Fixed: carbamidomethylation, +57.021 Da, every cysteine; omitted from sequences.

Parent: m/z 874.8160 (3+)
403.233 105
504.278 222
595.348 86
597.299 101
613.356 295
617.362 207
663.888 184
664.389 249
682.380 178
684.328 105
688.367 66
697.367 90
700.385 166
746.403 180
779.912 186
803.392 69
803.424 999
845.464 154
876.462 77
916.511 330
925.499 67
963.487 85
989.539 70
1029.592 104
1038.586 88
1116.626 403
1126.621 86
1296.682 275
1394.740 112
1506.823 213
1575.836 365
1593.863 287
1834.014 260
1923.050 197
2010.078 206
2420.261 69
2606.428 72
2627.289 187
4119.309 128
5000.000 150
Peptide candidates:
1) VALSLESPQLSGNPLSIIGELTIDR - 0.99
Mods: none
Elemental formula: C115H196N30O39
Mass error: -0.5 ppm
Share of listed intensity explained: 75%
Neutral mass: 2621.426 Da
Order not shown by the fragments: V1-S4, L5-E6, P8-Q9, S11-N13, P14-L15, I23-R25
Peak assignments:
y3 403.233
y4 504.278
b6-H2O 595.348
internal-PQLSGN 597.299
b6 613.356
y5 617.362
y12 2+ 663.888
y12 2+ isotope 664.389
b7-H2O 682.380
b7 700.385
y6 746.403
y7 803.424
y8 916.511
b9 925.499
y9 1029.592
b10 1038.586
y10 1116.626
y21 2+ 1126.621
b13 1296.682
b15 1506.823
b16-H2O 1575.836
b16 1593.863
y18 1923.050
y19 2010.078

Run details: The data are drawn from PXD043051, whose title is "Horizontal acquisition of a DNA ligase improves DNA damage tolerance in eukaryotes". Organism(s): Adineta vaga. Sample details: material: whole animal soluble protein extract. Protein cleavage by trypsin. Acquisition was done on timsTOF Pro.